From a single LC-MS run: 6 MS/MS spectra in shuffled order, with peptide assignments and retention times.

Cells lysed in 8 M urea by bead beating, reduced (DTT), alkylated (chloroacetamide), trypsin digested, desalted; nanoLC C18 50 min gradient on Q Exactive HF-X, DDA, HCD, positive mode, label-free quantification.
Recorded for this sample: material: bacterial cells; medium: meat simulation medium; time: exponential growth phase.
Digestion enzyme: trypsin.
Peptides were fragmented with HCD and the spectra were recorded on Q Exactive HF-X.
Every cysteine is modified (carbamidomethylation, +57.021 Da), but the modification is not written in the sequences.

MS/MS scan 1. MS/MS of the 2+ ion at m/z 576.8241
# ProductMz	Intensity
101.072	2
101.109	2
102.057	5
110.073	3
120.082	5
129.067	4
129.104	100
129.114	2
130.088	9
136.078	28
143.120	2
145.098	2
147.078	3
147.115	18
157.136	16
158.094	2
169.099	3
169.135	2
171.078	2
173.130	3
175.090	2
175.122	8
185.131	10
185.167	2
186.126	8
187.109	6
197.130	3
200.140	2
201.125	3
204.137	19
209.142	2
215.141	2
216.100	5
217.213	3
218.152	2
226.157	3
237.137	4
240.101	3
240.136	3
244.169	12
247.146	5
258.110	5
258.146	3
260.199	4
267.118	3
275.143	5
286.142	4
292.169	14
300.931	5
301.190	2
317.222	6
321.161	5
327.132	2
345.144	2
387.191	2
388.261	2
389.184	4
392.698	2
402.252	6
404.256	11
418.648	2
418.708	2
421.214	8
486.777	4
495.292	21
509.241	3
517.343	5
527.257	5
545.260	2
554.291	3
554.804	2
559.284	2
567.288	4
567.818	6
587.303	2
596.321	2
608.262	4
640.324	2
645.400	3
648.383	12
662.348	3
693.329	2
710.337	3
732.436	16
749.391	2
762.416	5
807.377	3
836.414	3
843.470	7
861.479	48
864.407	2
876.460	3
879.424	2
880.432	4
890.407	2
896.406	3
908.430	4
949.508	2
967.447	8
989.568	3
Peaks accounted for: 101.07 imm. Q | 101.11 imm. K | 102.06 imm. E | 129.10 y1-H2O | 130.09 y1-NH3 | 136.08 imm. Y | 147.12 y1 | 186.13 y2-H2O | 187.11 y2-NH3 | 204.14 y2 | 240.14 SIG-H2O internal | 258.15 SIG internal | 275.14 b2-NH3 | 292.17 b2 | 317.22 y3 | 327.13 ESQ-H2O internal | 345.14 ESQ internal | 404.26 y4 | 421.21 b3 | 486.78 y9-NH3^2 | 495.29 y9^2 | 517.34 y5 | 567.82 parent-H2O^2 | 645.40 y6 | 732.44 y7 | 749.39 b6 | 843.47 y8-H2O | 861.48 y8 | 949.51 b8 | 989.57 y9
Ranking:
- YKESQLSIGK (0.99)
tR = 31.8 min

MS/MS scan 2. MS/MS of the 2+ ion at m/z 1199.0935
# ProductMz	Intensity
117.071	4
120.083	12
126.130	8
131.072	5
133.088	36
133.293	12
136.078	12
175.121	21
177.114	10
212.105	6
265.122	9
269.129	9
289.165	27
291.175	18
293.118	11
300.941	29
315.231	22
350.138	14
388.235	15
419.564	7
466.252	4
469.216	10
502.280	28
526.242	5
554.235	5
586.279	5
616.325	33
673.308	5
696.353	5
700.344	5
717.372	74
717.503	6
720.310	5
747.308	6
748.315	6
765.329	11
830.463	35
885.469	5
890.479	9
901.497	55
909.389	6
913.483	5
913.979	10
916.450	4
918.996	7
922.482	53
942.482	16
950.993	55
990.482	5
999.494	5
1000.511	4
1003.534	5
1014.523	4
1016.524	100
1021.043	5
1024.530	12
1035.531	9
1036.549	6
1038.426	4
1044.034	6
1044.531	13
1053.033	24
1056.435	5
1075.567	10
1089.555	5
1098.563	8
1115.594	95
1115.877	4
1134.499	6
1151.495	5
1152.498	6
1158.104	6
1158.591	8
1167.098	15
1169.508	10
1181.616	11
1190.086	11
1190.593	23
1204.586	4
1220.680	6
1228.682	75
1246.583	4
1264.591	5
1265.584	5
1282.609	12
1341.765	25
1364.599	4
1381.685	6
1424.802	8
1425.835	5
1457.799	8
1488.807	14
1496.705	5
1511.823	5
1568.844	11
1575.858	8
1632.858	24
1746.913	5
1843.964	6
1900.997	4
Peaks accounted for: 120.08 imm. F | 136.08 imm. Y | 175.12 y1 | 212.11 PN internal | 265.12 a2 | 269.13 GPN internal | 289.17 y2 | 293.12 b2 | 350.14 b3 | 388.24 y3 | 502.28 y4 | 554.24 b5 | 616.33 y5 | 700.34 y6-NH3 | 717.37 y6 | 765.33 b7 | 830.46 y7 | 890.48 y17-CH4SO^2 | 901.50 y8 | 909.39 b9 | 913.48 y17-H2O^2 | 913.98 y17-H2O^2 iso1 | 919.00 y18-CH4SO^2 | 922.48 y17^2 | 942.48 y18-NH3^2 | 950.99 y18^2 | 999.49 y9-NH3 | 1016.52 y9 | 1021.04 y20-CH4SO^2 | 1024.53 y19^2 | 1044.03 y20-H2O^2 | 1044.53 y20-NH3^2 | 1053.03 y20^2 | 1098.56 y10-NH3 | 1115.59 y10 | 1151.50 b11-H2O | 1152.50 b11-H2O iso1 | 1167.10 parent-CH4SO^2 | 1169.51 b11 | 1190.09 parent-H2O^2 | 1190.59 parent-H2O^2 iso1 | 1228.68 y11 | 1264.59 b12-H2O | 1265.58 b12-H2O iso1 | 1341.77 y12 | 1424.80 y13-CH4SO | 1488.81 y13 | 1496.71 b14 | 1632.86 y15 | 1746.91 y16 | 1843.96 y17
Ranking:
- YEGFGPNGSM[Oxidation]IIVDALTNNVNR (0.99)
tR = 59.7 min

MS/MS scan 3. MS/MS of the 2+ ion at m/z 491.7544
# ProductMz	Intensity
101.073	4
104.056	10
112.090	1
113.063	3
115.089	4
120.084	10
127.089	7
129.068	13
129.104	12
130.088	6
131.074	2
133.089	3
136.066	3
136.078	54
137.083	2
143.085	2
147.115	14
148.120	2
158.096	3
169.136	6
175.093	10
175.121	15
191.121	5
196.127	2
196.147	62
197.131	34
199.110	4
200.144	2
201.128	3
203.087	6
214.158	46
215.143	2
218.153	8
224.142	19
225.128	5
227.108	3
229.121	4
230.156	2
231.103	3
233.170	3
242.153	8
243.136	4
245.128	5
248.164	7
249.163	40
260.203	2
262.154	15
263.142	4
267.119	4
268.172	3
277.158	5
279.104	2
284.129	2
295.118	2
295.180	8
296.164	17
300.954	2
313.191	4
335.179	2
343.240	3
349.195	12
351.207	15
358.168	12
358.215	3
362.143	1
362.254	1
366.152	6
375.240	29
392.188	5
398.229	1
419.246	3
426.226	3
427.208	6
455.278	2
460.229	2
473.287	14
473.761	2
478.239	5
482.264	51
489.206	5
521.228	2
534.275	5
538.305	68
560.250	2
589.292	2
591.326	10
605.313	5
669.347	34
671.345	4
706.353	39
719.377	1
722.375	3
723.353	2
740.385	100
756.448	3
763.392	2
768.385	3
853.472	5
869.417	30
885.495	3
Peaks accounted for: 104.06 imm. M | 129.10 y1-H2O | 130.09 y1-NH3 | 136.08 imm. Y | 137.08 imm. Y iso1 | 147.12 y1 | 148.12 y1 iso1 | 200.14 y2-H2O | 201.13 y2-NH3 | 218.15 y2 | 249.16 a2 | 277.16 b2 | 296.16 y5^2 | 349.20 y3 | 358.17 DLE internal | 392.19 b3 | 460.23 y4-H2O | 478.24 y4 | 489.21 DLEM internal | 521.23 YDLE internal | 591.33 y5 | 706.35 y6 | 869.42 y7
Ranking:
- IYDLEMAK (0.99)
Looks chimeric with: QIAMYLSR (2+), giving 175.12 y1 | 242.15 b2 | 262.15 y2 | 313.19 b3 | 375.24 y3 | 538.31 y4 | 669.35 y5 | 740.39 y6 | 853.47 y7
tR = 43.0 min

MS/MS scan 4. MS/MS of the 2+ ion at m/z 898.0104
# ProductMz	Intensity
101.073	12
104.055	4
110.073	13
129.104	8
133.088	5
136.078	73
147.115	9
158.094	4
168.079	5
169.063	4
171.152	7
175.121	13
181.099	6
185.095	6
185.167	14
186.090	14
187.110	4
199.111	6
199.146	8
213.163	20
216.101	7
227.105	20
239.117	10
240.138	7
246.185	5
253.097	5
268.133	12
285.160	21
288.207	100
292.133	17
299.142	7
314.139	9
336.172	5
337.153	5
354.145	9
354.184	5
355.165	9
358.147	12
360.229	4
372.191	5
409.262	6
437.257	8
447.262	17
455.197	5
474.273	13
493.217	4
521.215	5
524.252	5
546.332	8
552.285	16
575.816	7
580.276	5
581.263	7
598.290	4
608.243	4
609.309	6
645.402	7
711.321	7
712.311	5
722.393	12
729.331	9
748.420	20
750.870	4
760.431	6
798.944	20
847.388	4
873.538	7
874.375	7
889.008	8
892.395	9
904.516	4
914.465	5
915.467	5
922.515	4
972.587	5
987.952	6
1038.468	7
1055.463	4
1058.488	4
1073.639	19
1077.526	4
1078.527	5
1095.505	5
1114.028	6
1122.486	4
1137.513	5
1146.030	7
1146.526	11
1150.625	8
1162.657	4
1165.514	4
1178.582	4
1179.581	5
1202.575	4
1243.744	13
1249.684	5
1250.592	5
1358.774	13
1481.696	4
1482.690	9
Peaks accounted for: 110.07 imm. H | 129.10 y1-H2O | 147.12 y1 | 171.15 a2 | 199.15 b2 | 246.19 y2 | 354.15 THD internal | 360.23 y3 | 409.26 a4 | 437.26 b4 | 447.26 y4 | 546.33 y5 | 552.29 b5 | 575.82 b11^2 | 609.31 b6 | 645.40 y6 | 722.39 b7 | 748.42 y14^2 | 760.43 y7 | 798.94 y15^2 | 889.01 parent-H2O^2 | 922.52 b9 | 972.59 y9 | 1073.64 y10 | 1150.63 b11 | 1243.74 y12 | 1358.77 y13
Ranking:
- VVTHDGITVLDVVSNVK (0.99)
tR = 53.2 min

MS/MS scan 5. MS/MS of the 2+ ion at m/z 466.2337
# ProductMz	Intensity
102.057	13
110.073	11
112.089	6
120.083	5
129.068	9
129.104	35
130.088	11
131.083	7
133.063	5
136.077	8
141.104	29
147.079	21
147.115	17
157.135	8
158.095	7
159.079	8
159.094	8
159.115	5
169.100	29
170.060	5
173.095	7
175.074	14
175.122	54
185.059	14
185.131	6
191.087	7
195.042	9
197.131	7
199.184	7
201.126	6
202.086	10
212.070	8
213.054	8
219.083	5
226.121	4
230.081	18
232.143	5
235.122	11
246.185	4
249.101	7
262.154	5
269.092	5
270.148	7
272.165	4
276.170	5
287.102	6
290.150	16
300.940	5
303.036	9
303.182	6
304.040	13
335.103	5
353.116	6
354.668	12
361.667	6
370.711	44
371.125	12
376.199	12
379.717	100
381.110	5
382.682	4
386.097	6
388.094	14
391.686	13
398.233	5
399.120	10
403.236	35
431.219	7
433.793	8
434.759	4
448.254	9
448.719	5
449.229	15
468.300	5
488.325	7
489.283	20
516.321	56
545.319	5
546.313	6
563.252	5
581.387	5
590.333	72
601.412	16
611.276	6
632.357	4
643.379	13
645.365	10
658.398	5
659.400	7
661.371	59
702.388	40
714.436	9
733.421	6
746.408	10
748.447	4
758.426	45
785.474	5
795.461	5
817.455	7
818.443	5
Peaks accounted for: 102.06 imm. E | 112.09 imm. R-NH3 | 158.10 y1-NH3 | 175.12 y1 | 202.09 a2 | 212.07 b2-H2O | 213.05 b2-NH3 | 230.08 b2 | 269.09 b3-H2O | 287.10 b3 | 290.15 y2 | 399.12 b4-NH3 | 403.24 y3 | 516.32 y4 | 645.37 y5 | 702.39 y6
Ranking:
- DNGELIDR (0.85)
- DNGELLDR (0.10)
These differ only by I and L, which have the same mass.
tR = 32.8 min

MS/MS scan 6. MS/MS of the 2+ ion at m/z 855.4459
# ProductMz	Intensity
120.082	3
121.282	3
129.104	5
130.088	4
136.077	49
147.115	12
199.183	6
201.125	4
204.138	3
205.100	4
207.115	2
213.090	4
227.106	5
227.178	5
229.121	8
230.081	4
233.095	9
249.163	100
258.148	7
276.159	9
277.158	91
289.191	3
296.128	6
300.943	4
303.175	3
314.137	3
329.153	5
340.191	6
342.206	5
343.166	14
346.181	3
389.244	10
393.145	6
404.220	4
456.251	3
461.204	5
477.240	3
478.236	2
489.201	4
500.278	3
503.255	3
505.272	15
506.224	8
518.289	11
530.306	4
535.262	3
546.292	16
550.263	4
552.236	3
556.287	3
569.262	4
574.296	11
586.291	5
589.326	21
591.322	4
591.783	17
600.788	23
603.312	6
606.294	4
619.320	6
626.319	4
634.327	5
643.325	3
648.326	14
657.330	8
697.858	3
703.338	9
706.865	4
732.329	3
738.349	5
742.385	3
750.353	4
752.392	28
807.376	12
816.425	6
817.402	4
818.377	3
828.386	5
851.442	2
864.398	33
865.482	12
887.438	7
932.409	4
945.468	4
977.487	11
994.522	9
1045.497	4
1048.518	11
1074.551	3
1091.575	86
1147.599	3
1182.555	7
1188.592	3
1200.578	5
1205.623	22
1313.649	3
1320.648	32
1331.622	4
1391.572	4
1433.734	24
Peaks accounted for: 129.10 y1-H2O | 130.09 y1-NH3 | 136.08 imm. Y | 147.12 y1 | 199.18 LL-CO internal | 201.13 LD-CO internal | 227.11 PE internal | 227.18 LL internal | 229.12 LD internal | 230.08 DN internal | 249.16 a2 | 258.15 y2-H2O | 276.16 y2 | 277.16 b2 | 340.19 PEL internal | 342.21 LLD internal | 343.17 LDN internal | 389.24 y3 | 456.25 LLDN internal | 477.24 ELYA internal | 500.28 y4-H2O | 503.26 PELY internal | 505.27 b4 | 518.29 y4 | 546.29 y9^2 | 574.30 PELYA internal | 589.33 y5 | 591.32 a5 | 603.31 y10^2 | 619.32 b5 | 703.34 PELYAE internal | 752.39 y6 | 828.39 b7-NH3 | 865.48 y7 | 977.49 y8-NH3 | 994.52 y8 | 1074.55 y9-NH3 | 1091.58 y9 | 1188.59 y10-NH3 | 1205.62 y10 | 1320.65 y11 | 1433.73 y12
Ranking:
- YLLDNPELYAEIEK (0.99)
tR = 56.3 min